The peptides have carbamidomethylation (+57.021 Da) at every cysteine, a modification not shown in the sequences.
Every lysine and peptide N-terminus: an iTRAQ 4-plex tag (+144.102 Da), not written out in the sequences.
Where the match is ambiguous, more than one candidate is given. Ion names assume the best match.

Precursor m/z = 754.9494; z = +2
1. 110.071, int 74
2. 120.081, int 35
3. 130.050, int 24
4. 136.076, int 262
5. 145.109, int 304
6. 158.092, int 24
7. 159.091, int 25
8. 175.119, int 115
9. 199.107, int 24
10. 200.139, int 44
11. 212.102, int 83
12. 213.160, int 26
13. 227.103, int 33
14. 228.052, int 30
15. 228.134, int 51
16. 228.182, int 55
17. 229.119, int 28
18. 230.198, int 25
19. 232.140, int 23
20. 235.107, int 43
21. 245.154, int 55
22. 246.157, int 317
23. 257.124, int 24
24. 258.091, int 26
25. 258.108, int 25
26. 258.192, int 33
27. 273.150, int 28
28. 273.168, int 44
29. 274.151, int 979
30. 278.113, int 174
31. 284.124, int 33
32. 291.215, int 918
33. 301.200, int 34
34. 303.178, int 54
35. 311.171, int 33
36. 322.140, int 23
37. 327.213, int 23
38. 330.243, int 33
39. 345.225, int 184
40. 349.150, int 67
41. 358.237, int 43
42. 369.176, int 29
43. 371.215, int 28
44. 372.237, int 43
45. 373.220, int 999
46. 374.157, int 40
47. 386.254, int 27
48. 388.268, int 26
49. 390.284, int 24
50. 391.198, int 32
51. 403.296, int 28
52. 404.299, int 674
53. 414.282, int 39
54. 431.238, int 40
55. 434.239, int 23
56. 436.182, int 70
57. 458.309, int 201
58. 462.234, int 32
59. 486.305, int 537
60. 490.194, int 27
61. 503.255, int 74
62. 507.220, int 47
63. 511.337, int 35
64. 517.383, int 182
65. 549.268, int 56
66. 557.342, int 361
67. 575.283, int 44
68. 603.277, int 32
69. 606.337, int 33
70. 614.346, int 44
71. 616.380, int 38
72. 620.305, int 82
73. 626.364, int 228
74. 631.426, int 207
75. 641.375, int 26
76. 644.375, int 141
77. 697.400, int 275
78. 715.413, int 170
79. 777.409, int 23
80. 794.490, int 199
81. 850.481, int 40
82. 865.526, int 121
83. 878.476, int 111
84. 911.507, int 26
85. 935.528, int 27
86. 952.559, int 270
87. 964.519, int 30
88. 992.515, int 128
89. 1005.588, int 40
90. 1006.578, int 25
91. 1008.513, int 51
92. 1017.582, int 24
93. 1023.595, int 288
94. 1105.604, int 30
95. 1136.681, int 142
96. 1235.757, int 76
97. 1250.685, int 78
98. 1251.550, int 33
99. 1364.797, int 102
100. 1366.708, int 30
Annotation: 291.22 y1 | 404.30 y2 | 517.38 y3 | 631.43 y4 | 794.49 y5 | 865.53 y6 | 952.56 y7 | 1023.60 y8 | 1136.68 y9 | 1235.76 y10 | 274.15 b1 | 373.22 b2 | 486.31 b3 | 557.34 b4 | 644.38 b5 | 715.41 b6 | 878.48 b7 | 992.52 b8 | 1105.60 b9 | 935.53 y7-NH3 | 1005.59 y8-H2O | 1006.58 y8-NH3 | 626.36 b5-H2O | 697.40 b6-H2O | 246.16 a1 | 345.23 a2 | 458.31 a3 | 616.38 a5 | 850.48 a7 | 964.52 a8 | 200.14 int. NI-CO | 213.16 int. VI | 228.13 int. NI | 235.11 int. AY | 278.11 int. YN | 322.14 int. SAY | 349.15 int. AYN | 391.20 int. YNI | 436.18 int. SAYN | 462.23 int. AYNI | 136.08 Imm-Y | 145.11 cleaved tag
Hits: {"EVIASAYNIIK": "secure"}
Molecular formula: C64[13C]6H117N15[15N]2O19
Calculated monoisotopic mass: 1507.8854 Da
Error: -0.7 ppm
Explained intensity: 80%
Bond coverage: 10 of 10
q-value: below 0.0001
From protein: L-lactate dehydrogenase (Ldhal6b, Q8BVP2)
Species: Mus musculus
Observed mass: 1507.884 Da
Order not shown by the fragments: none

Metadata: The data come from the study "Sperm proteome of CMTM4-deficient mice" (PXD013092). Material from Mus musculus was analysed. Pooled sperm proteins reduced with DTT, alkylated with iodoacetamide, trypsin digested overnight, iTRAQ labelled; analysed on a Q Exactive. Sample details: material: sperm; itraq mix: Cmtm4 knockout and wild type. The proteins were cleaved with trypsin. MS instrument: Q Exactive.